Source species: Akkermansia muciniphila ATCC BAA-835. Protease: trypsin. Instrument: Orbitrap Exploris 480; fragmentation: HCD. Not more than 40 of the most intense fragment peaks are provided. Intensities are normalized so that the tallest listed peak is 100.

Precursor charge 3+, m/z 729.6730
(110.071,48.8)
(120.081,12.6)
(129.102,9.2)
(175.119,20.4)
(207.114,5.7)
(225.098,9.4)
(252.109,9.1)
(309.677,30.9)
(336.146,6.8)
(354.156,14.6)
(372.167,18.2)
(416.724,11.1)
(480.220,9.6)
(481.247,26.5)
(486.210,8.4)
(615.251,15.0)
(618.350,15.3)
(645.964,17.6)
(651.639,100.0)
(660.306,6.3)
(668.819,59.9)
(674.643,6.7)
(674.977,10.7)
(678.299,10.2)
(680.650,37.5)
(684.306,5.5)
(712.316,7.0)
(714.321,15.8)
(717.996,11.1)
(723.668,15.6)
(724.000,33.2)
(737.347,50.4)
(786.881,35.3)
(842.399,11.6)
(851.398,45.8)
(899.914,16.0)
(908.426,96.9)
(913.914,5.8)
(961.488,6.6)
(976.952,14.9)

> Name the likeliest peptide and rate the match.
FSHNEVHPYDEVDWTRR [very high]

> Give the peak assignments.
175.12 is y1, 618.35 is y4, 309.68 is y4^2, 416.72 is y6^2, 961.49 is y7, 481.25 is y7^2, 668.82 is y10^2, 737.35 is y11^2, 786.88 is y12^2, 851.40 is y13^2, 908.43 is y14^2, 976.95 is y15^2, 651.64 is y15^3, 680.65 is y16^3, 372.17 is b3, 486.21 is b4, 615.25 is b5, 714.32 is b6, 660.31 is y10-17^2, 842.40 is y13-18^2, 899.91 is y14-17^2, 354.16 is b3-18, 207.11 is a2, 723.67 is prec-18^3, 724.00 is prec-17^3, 225.10 is int(SH), 252.11 is int(HN), 480.22 is int(HNEV), 110.07 is H immonium, 120.08 is F immonium